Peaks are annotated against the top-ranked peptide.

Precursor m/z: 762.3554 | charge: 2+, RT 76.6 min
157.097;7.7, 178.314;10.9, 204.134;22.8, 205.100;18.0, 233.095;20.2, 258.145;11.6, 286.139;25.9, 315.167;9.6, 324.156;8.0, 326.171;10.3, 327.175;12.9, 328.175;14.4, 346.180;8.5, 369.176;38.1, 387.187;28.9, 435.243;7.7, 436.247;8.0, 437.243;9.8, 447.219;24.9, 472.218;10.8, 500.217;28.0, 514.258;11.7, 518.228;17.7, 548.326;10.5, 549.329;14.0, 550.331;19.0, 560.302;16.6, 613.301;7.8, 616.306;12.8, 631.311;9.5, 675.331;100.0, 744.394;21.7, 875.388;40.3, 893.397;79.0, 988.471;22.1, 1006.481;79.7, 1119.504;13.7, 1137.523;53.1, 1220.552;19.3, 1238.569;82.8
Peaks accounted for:
y2: 204.13
y4: 447.22
y5: 560.30
y6: 675.33
y7: 893.40
y8: 1006.48
y9: 1137.52
y10: 1238.57
b3: 286.14
b4: 387.19
b5: 518.23
b6: 631.31
y3-H2O: 315.17
y7-H2O: 875.39
y8-H2O: 988.47
y9-H2O: 1119.50
y10-H2O: 1220.55
b4-H2O: 369.18
b5-H2O: 500.22
b6-H2O: 613.30
a3: 258.15
internal TM-CO: 205.10
internal TM: 233.10
internal ITM: 346.18
Shortlist:
  DGITMLW(diox)DLNEGK	90%
Molecular formula: C65H102N16O24S; Mass error: -0.7 ppm; Backbone bonds with an ion: 8 of 12; Neutral mass: 1522.696 Da

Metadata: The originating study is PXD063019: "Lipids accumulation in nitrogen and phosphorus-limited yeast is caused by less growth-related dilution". The study covers Yarrowia lipolytica and Rhodotorula toruloides. The sample: strain: IFO0880; material: cells; method: label-free data-dependent acquisition, Orbitrap Fusion Lumos. Digest: trypsin. The peptide ions were fragmented by HCD.